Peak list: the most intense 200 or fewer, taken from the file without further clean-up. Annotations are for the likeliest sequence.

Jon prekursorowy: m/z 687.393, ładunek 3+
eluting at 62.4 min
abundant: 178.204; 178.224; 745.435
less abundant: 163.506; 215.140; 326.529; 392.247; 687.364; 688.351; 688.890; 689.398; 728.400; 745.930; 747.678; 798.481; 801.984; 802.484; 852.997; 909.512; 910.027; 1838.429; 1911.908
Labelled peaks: 798.481 (y7), 745.435 (y12++), 801.984 (y13++ +I), 909.512 (y15++ +NT), 728.400 (b12-H2O++), 215.140 (a2), 802.484 (y13++ 13C)
Suggested sequence: EINTILK(gg)AQHPNIVTVR
ID confidence: strong
Elemental formula: C90H154N28O27 | Share of listed intensity explained: 33% | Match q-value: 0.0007 | Measured neutral mass: 2059.157 Da | Stretches of unproven order: E1-I2, N3-T4, L6-H10, P11-R17

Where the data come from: Origin (species): Homo sapiens. The sample: strain: HEK293T; material: cells; extract: K-ε-GG ubiquitin remnant peptide enrichment. Proteolysis: trypsin. The measurements used Orbitrap Fusion Lumos as the mass spectrometer and HCD for fragmentation.